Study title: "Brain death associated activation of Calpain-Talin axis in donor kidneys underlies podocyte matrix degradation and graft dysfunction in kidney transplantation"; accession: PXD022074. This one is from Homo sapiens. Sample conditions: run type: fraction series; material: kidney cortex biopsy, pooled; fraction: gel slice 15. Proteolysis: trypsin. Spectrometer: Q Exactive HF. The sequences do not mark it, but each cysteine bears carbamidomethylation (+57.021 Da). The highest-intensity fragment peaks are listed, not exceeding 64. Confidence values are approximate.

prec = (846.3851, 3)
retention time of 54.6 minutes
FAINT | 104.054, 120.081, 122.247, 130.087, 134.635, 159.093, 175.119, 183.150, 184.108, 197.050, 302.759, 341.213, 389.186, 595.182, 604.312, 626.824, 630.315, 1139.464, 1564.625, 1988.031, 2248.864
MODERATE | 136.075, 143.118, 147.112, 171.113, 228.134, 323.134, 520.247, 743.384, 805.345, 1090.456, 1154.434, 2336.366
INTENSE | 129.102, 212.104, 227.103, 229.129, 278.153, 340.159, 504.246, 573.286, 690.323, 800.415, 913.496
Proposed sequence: GLGLKSDELPNQMSM(+15.99)DDWPEMK, highly likely, 95%
Modified residues: oxidation on M15
Chemical formula: C107H169N27O38S3
Calculated mass: 2536.1284 Da
Mass error: +2.0 ppm
Cleavages seen: 12 of 21
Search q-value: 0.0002
Species: Homo sapiens
Marked peaks:
- imm M, 104.054
- y1-H2O, 129.102
- y1-NH3, 130.087
- a2, 143.118
- y1, 147.112
- imm W, 159.093
- b2, 171.113
- internal PN-CO, 184.108
- internal PN, 212.104
- internal PE, 227.103
- b3, 228.134
- y2, 278.153
- internal PNQ, 340.159
- b4, 341.213
- y3-H2O, 389.186
- y4, 504.246
- b12++, 626.824
- y5, 690.323
- b8, 800.415
- y6, 805.345
- b9, 913.496
- y18-NH3++, 1090.456
- y9, 1154.434